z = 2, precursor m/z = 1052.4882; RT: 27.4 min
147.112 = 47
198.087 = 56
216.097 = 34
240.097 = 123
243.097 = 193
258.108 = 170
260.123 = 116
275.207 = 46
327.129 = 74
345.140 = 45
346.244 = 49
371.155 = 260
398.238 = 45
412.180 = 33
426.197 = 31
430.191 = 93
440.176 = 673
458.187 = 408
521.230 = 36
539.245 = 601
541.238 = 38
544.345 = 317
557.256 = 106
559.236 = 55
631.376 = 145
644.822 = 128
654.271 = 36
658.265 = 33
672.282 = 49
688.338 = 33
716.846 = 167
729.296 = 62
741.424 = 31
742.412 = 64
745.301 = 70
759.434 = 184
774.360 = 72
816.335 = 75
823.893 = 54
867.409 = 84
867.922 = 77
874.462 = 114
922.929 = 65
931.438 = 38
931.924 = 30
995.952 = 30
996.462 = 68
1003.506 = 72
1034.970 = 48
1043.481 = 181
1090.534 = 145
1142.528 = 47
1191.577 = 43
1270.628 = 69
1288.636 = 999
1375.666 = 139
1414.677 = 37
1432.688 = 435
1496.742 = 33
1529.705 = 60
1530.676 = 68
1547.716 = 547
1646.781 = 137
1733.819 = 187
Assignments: y1 +K = 147.112; y2 +K = 275.207; y3 +A = 346.244; y5 +PT = 544.345; y6 +S = 631.376; y7 +Q = 759.434; y8 +D = 874.462; y9 +E = 1003.506; y10 +S = 1090.534; y11 +T = 1191.577; y12 +P = 1288.636; y12++ = 644.822; y13 +S = 1375.666; y13++ = 688.338; y14 +G = 1432.688; y14++ = 716.846; y15 +D = 1547.716; y15++ = 774.360; y16 +V = 1646.781; y16++ = 823.893; y17 +S = 1733.819; y17++ = 867.409; y18++ +Q = 931.438; y19++ +E = 995.952; b2 +[Acetyl]-AE = 243.097; b3 +Q = 371.155; b4 +S = 458.187; b5 +V = 557.256; b6 +D = 672.282; b7 +G = 729.296; b8 +S = 816.335; y7-H2O = 741.424; y7-NH3 = 742.412; y12-H2O = 1270.628; y14-H2O = 1414.677; y15-H2O = 1529.705; y15-NH3 = 1530.676; y18-NH3++ = 922.929; b4-H2O = 440.176; b5-H2O = 539.245; b6-H2O = 654.271; a4 = 430.191; precursor-H2O++ = 1043.481; int. QS-H2O = 198.087; int. QS = 216.097; int. EQ-H2O = 240.097; int. EQ = 258.108; int. EQS-H2O = 327.129; int. EQS = 345.140; int. PTAK = 398.238; int. PTSEDQ = 658.265; y19++ iso1 = 996.462
Plausible peptides: {"[Acetyl]-AEQSVDGSPTSEDQSPTAKK": 0.99}
Molecular formula: C85H138N24O38
Calculated monoisotopic mass: 2102.9604 Da
Error: +0.7 ppm
Matched intensity: 93%
Bonds covered: 18 of 19
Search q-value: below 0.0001

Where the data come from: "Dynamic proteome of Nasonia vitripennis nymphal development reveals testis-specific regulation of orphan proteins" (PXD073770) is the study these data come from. The material is from Nasonia vitripennis. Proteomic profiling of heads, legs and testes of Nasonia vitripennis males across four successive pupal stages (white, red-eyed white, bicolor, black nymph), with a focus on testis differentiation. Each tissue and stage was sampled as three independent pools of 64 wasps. Proteins were subjected to digestion with trypsin. Recorded on Q Exactive HF.